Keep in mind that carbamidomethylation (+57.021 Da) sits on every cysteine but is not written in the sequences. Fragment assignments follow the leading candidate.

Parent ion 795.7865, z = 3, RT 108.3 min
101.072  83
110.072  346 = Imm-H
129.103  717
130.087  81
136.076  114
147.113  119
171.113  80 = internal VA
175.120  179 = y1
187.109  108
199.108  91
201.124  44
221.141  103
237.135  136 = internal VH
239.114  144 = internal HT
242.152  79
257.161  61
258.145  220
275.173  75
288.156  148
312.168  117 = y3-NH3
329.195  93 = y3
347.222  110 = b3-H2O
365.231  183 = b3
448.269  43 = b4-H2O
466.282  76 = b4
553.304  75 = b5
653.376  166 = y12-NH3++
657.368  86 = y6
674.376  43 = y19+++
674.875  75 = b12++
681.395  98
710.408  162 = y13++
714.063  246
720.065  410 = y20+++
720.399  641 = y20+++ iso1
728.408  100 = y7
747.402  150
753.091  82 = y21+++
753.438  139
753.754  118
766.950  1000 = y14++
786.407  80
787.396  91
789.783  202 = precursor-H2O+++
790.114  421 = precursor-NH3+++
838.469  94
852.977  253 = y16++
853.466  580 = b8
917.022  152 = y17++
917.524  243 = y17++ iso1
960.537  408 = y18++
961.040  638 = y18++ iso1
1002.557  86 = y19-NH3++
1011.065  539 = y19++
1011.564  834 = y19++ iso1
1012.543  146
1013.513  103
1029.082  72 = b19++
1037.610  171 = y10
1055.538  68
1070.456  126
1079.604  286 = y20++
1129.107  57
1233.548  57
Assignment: KVHTSKGDLPREPLVATNLPGR
Match confidence: 0.99
Modifications: none
Molecular formula: C104H177N33O31
Monoisotopic mass: 2384.3288 Da
Bond coverage: 13 of 21
Taxon: Homo sapiens
Precursor neutral mass: 2384.338 Da

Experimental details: The sample was obtained from Homo sapiens. Conditions of this sample: material: cell line; strain: PEO1. The protein sample was treated with trypsin for digestion. The experiment used HCD for fragmentation.